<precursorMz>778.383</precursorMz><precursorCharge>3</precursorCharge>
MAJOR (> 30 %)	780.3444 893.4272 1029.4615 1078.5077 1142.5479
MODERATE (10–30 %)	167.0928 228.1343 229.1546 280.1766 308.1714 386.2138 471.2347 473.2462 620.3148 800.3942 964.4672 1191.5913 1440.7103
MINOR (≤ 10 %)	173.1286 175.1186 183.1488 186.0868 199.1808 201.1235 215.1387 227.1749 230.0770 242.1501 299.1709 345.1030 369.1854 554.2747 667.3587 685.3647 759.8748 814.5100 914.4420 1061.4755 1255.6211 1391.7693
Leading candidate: H[Carbamidomethyl]LYTLDGGDIINALC[Carbamidomethyl]FSPNR - 0.50 / [Carbamidomethyl]-HLYTLDGGDIINALC[Carbamidomethyl]FSPNR - 0.20
The fragments leave the site open.
Precursor neutral mass: 2332.127 Da
Labelled peaks (best match): 1029.46 b9 | 1078.51 y9 | 1142.55 b10 | 780.34 y6 | 893.43 y7 | 473.25 y4 | 620.31 y5 | 1440.71 b13 | 386.21 y3 | 308.17 b2 | 1191.59 y10 | 800.39 b6 | 964.47 y8 | 167.09 a1 | 228.13 internal IN | 471.23 b3 | 280.18 a2 | 175.12 y1 | 667.36 b5-18 | 199.18 internal II-28 | 299.17 internal INA | 369.19 y3-17 | 685.36 b5 | 1255.62 b11 | 345.10 internal DGGD | 186.09 internal NA | 230.08 internal DGG | 554.27 b4-18 | 215.14 internal TL | 227.17 internal II | 1061.48 y9-17 | 914.44 b8

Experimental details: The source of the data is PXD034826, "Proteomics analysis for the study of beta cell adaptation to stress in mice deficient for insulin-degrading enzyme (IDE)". In terms of species, the sample is from Mus musculus. Recorded for this sample: strain: NOD; material: pancreatic islets. Proteins were digested with trypsin. Mass spectrometer used: timsTOF. Where isotope peaks gave a fragment's charge, it was converted to its singly charged m/z.